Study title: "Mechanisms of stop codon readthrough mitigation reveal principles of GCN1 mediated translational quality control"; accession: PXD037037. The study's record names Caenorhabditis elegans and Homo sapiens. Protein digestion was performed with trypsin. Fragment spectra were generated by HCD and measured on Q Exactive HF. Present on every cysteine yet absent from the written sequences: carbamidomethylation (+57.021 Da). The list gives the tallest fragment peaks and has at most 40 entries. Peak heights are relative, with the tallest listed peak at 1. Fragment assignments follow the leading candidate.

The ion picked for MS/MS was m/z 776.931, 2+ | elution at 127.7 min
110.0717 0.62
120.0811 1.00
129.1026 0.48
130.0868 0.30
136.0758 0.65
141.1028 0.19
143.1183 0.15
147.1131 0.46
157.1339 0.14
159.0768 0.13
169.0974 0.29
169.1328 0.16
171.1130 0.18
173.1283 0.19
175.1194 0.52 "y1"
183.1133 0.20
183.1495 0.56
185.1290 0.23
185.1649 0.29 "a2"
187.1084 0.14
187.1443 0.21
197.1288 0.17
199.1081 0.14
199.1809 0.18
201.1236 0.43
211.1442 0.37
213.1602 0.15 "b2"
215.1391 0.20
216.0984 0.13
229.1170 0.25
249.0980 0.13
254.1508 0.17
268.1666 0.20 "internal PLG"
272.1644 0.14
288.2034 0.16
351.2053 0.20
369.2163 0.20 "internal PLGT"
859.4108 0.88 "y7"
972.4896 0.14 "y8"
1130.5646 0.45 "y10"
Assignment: LVPLGTLPMNDVQR (prob. 90%)
Modified residues: none; Formula: C68H117N19O20S; Intensity explained: 24%; Backbone bonds with an ion: 5 of 13; Order not shown by the fragments: L1-V2, P3-L4, G5-T6, P8-Q13